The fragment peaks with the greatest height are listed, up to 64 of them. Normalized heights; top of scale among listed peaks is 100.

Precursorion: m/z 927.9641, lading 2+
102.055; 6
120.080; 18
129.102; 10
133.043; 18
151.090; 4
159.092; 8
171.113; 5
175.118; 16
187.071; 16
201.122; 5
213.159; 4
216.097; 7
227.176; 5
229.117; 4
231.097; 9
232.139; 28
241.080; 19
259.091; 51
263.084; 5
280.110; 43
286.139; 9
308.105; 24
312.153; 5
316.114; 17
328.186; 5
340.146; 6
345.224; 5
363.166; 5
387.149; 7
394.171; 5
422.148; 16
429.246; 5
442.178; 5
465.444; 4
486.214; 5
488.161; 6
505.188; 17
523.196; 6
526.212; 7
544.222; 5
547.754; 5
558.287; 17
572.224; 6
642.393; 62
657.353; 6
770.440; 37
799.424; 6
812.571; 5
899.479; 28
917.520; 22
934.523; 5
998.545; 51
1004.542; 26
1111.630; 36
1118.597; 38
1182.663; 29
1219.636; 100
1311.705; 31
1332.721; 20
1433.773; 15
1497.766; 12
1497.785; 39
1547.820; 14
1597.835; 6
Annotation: {"120.080": "Imm-F", "133.043": "a1", "171.113": "int(LG)", "175.118": "y1", "201.122": "int(SL)", "216.097": "int(NT)", "227.176": "int(LL)", "232.139": "y2", "280.110": "a2", "308.105": "b2", "345.224": "y3", "363.166": "int(FNT)", "422.148": "b3", "505.188": "b4-18", "523.196": "b4", "642.393": "y6", "770.440": "y7", "917.520": "y8", "1004.542": "y9", "1118.597": "y10", "1219.636": "y11", "1332.721": "y12", "1433.773": "y13", "1547.820": "y14"}
What it could be: {"C(+57.02)FNTLTNSFQPSLLGR": "99%"}
Precursor error: +2.3 ppm | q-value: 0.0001 | Protein match: Double-stranded RNA-specific adenosine deaminase (ADAR, P55265) | Location: 851-866 | Order taken from the database: C1-F2, P11-L13

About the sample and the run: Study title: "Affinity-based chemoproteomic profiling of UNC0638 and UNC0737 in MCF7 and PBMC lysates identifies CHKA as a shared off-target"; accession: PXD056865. Sample: Homo sapiens. Affinity-based chemoproteomics was used to find protein targets of the G9a/GLP inhibitor UNC0638 and its inactive control UNC0737. A biotinylated UNC0638 analogue on streptavidin beads enriched binders from MCF7 or PBMC lysates pre-incubated with DMSO, UNC0638 or UNC0737 as competitors. Conditions of this sample: strain: peripheral blood mononuclear cells; material: whole cell lysate; extract: affinity pull-down on immobilised UNC0965 (biotinylated UNC0638). Peptides were produced with trypsin as the protease. Instrument: Q Exactive. Fragments with a clear isotope pattern were recalculated as singly charged ions.